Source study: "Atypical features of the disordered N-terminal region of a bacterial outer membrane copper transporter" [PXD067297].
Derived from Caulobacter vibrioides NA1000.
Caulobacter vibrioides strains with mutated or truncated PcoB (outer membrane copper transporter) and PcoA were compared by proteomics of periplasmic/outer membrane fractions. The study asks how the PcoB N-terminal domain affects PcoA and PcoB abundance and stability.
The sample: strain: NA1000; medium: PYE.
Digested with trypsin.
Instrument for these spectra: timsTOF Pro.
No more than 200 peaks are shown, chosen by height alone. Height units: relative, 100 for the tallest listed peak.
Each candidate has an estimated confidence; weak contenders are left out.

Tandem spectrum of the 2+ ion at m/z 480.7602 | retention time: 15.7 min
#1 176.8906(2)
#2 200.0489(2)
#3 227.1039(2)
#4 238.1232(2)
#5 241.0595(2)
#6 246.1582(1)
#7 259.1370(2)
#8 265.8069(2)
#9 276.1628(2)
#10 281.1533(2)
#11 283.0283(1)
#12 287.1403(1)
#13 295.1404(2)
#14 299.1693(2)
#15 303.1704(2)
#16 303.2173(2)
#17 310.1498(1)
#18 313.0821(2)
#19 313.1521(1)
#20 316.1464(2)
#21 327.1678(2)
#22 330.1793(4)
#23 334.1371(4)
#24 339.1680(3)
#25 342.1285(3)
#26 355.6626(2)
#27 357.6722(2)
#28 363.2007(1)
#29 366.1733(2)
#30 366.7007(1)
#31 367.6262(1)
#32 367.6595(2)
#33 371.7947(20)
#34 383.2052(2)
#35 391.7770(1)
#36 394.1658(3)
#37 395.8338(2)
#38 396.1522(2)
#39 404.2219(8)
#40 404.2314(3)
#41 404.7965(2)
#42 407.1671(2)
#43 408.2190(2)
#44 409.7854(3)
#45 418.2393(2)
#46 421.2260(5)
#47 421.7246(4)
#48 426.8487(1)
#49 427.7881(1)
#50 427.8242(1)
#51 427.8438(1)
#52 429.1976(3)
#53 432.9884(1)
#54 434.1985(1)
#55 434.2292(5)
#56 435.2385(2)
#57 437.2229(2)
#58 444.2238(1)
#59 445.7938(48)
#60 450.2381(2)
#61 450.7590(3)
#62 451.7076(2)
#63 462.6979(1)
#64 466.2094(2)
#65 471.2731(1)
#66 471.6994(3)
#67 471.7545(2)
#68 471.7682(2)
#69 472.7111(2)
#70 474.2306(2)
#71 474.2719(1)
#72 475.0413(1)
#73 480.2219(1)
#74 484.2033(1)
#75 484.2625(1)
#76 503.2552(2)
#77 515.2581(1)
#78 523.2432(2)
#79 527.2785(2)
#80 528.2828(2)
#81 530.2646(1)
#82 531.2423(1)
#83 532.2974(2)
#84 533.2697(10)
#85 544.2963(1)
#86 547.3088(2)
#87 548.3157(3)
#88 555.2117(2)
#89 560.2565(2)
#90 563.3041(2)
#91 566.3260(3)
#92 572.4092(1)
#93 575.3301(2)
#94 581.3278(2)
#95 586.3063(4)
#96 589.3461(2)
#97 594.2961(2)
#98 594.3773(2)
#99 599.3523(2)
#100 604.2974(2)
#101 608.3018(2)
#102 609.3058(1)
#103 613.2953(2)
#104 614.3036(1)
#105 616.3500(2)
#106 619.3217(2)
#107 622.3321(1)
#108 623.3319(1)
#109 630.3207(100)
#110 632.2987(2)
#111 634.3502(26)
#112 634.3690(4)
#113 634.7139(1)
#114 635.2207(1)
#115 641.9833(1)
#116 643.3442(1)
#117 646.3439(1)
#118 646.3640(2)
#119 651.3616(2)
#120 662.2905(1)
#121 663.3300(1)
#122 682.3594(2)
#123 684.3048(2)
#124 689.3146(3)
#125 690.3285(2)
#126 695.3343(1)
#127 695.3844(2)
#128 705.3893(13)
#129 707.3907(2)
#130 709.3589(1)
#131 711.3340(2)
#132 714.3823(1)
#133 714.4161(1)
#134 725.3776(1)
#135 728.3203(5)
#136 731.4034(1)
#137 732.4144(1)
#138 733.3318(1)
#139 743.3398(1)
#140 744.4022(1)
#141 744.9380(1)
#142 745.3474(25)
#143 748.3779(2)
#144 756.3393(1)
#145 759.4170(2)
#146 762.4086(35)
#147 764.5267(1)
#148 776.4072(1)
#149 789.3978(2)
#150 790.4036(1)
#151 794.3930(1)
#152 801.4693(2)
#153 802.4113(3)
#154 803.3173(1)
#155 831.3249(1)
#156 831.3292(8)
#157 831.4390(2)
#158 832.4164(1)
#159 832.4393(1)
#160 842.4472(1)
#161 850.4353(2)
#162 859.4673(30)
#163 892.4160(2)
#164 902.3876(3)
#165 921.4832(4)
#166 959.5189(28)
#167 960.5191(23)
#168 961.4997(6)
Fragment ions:
y8	762.4086
y9	859.4673
y6	634.3502
y7	705.3893
y9-H2O 2+	421.2260
y4	434.2292
y9-H2O 2+ iso1	421.7246
a4	299.1693
y5	547.3088
b4	327.1678
precursor-H2O 2+	471.7545
y2	276.1628
b6	527.2785
y6-H2O	616.3500
y2-NH3	259.1370
y8-H2O	744.4022
y9-NH3	842.4472
y3	363.2007
int(PGAS)	313.1521
Possible identities: {"TPGASLASTR": "confident"}
PTMs: none
Explained intensity: 21%
Bond coverage: 8 of 9
Protein: TonB-dependent receptor (CCNA_00170, A0A0H3C649)
Organism: Caulobacter vibrioides